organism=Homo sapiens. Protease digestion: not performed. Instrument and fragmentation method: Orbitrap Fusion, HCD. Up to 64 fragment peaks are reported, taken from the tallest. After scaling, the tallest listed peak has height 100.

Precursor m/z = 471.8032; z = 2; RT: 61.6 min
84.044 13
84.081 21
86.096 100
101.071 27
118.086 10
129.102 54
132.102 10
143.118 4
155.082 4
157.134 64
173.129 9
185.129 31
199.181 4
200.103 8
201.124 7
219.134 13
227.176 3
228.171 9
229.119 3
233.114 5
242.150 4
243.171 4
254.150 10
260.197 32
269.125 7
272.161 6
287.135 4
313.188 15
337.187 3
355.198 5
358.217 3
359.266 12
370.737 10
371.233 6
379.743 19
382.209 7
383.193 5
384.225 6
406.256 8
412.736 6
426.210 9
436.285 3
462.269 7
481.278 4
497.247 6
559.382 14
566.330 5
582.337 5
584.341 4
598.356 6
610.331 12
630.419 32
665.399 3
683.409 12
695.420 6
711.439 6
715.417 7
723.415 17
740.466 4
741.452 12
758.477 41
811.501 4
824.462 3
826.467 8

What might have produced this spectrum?
ALQASIVKL (0.99)

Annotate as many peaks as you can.
86.096  immonium L/I
157.134  a2
758.477  y7
630.419  y6
260.197  y2
185.129  b2
101.071  immonium Q
84.081  immonium K-NH3
379.743  y7++
313.188  b3
559.382  y5
84.044  immonium Q-NH3
359.266  y3
741.452  y7-NH3
683.409  b7
370.737  y7-H2O++
132.102  y1
254.150  internal-ASI-H2O
173.129  internal-SI-CO
228.171  internal-VK
406.256  b8++
200.103  internal-QA
269.125  internal-QAS-H2O
201.124  internal-SI
384.225  b4
371.233  y7-NH3++
272.161  internal-ASI
566.330  b6-H2O
243.171  y2-NH3
811.501  b8
740.466  y7-H2O
287.135  internal-QAS
242.150  internal-LQ
584.341  b6
665.399  b7-H2O
436.285  y8++